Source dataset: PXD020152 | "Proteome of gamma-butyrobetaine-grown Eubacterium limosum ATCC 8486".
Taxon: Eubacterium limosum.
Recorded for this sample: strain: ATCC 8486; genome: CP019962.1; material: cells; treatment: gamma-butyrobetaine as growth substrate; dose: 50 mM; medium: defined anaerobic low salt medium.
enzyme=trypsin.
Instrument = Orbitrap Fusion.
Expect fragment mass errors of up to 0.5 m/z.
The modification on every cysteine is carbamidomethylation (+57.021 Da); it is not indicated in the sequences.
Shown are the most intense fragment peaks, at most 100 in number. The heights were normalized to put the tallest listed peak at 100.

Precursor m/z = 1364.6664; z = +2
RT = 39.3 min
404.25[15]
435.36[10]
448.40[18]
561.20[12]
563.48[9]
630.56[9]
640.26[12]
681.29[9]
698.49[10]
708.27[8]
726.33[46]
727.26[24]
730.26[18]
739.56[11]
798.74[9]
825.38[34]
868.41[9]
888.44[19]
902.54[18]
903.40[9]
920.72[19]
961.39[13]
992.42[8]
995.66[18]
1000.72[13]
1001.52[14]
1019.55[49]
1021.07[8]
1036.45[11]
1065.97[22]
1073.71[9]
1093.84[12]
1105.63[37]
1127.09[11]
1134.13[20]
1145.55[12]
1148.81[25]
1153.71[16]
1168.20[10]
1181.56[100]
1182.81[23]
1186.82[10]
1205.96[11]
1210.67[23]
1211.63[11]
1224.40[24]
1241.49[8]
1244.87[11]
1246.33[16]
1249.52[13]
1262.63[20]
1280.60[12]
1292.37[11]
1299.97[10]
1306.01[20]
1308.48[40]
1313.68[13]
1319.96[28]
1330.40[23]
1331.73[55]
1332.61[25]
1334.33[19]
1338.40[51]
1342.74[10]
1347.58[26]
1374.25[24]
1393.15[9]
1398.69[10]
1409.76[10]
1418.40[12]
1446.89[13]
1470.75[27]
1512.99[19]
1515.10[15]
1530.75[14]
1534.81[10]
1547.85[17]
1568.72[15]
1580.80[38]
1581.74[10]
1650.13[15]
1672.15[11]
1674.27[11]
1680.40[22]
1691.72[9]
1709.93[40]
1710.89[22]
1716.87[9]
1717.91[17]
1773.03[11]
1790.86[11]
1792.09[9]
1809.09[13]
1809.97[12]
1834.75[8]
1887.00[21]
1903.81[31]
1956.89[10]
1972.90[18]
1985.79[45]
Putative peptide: DVTQVLTYVENGEVDAGLVYETDAK - confident
Elemental formula: C119H186N28O45
Calculated monoisotopic mass: 2727.3127 Da
Error: +2.0 ppm
Bond coverage: 11 of 24
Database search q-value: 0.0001
Stretches of unproven order: D1-V9, D15-A16, E21-K25
Interpreted peaks: y5 563.48, y6 726.33, y7 825.38, y9 995.66, y11 1181.56, y12 1280.60, y13 1409.76, y15 1580.80, y16 1709.93, b9 1019.55, b10 1148.81, b11 1262.63, b14 1547.85, b17 1790.86, b18 1903.81, y6-18 708.27, b8-18 902.54, b9-18 1001.52, b14-17 1530.75, b16-17 1716.87, b18-17 1887.00, y6 13C 727.26, y15 13C 1581.74, y16 13C 1710.89